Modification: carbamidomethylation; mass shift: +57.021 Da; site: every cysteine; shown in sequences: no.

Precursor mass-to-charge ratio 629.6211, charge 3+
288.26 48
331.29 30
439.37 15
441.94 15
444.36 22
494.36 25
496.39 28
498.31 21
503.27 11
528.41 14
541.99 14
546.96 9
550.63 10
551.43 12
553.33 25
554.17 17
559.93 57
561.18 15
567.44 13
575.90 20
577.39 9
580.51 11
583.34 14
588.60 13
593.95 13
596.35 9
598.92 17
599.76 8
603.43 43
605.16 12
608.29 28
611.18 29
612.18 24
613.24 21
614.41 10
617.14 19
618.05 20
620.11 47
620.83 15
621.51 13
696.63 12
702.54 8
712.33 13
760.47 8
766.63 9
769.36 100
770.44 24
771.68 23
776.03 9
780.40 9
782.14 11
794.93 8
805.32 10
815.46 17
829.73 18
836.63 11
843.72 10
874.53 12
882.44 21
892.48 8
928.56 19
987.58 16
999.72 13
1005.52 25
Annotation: y3 +EYK 439.37; y4 +G 496.39; y5 +S 583.34; y6 +E 712.33; y7 +G 769.36; y8 +L 882.44; y9^2 +I 498.31; y10^2 +S 541.99; b6 605.16; b8 +EA 805.32; b9 +S 892.48; b10 +I 1005.52; b10^2 503.27; b11^2 +L 559.93; b12^2 +G 588.60; b14^2 +ES 696.63; y11^2 or a6 577.39; y7+i 770.44
Top candidate: DTETGTEASILGESGEYK (0.99)
Mods: none | Calculated monoisotopic mass: 1885.8429 Da | Precursor mass error: -0.8 ppm | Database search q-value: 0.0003 | Measured neutral mass: 1885.841 Da | Order taken from the database: D1-T6, E7-A8, E16-K18

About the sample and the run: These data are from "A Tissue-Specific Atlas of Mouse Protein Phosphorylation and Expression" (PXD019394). The analysed material came from Mus musculus. Sample conditions: run type: fraction series; material: brain; extract: whole proteome, in-gel tryptic digest; fraction: 11. The peptides result from digestion with trypsin. For these measurements the instrument was LTQ Orbitrap and fragmentation was done by CID. The fragment scans are low resolution (about ±0.5 m/z).